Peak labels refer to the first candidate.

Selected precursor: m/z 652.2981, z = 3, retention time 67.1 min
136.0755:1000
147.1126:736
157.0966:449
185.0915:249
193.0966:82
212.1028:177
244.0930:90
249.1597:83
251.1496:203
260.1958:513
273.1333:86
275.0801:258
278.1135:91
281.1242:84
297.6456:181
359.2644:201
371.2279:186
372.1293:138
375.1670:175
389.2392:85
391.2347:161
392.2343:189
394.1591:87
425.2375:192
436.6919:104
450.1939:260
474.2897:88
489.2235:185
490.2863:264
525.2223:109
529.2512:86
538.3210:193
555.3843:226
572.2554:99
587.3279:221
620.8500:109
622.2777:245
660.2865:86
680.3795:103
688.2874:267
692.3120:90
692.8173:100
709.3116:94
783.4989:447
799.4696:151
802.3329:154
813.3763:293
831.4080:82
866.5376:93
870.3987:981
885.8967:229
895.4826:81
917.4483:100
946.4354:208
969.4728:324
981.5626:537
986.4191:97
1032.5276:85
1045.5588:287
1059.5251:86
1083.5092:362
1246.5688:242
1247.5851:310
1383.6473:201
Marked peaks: 147.11: y1 +K, 260.20: y2 +L, 389.24: y3 +E, 490.29: y4 +T, 813.38: y6 +C[Carbamidomethyl]Y, 870.40: y7 +G, 969.47: y8 +V, 1083.51: y9 +N, 1246.57: y10 +Y, 1383.65: y11 +H, 692.31: y11++, 885.90: y14++ +NC[Carbamidomethyl]I, 185.09: b2 +SP, 572.26: b5 +NC[Carbamidomethyl]I, 709.31: b6 +H, 436.69: b7++ +Y, 986.42: b8 +N, 371.23: y3-H2O, 281.12: b3-H2O, 157.10: a2, 212.10: internal PN, 251.15: internal IH, 275.08: internal NC[Carbamidomethyl], 278.11: internal YN, 394.16: internal YTE, 525.22: internal NC[Carbamidomethyl]IH, 622.28: internal PNC[Carbamidomethyl]IH, 136.08: immonium Y, 692.82: y11++ M+1
Proposed peptide: SPNC[Carbamidomethyl]IHYNVGC[Carbamidomethyl]YTELK
Reliability: very strong
Elemental formula: C84H127N23O27S2
Calculated mass: 1953.8713 Da
Mass error: +0.6 ppm
Bonds covered: 11 of 15
Taxon: Mytilus edulis
Measured neutral mass: 1953.872 Da
Stretches of unproven order: S1-P2, N3-I5, C11-Y12

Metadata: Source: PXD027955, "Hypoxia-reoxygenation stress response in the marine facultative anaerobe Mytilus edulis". Organism of origin: Mytilus edulis. Recorded for this sample: material: digestive gland mitochondria; extract: phosphoprotein enrichment; treatment: hypoxia-reoxygenation (10 min anoxia, 15 min reoxygenation). Proteolysis: trypsin. Mass spectrometer: Q Exactive.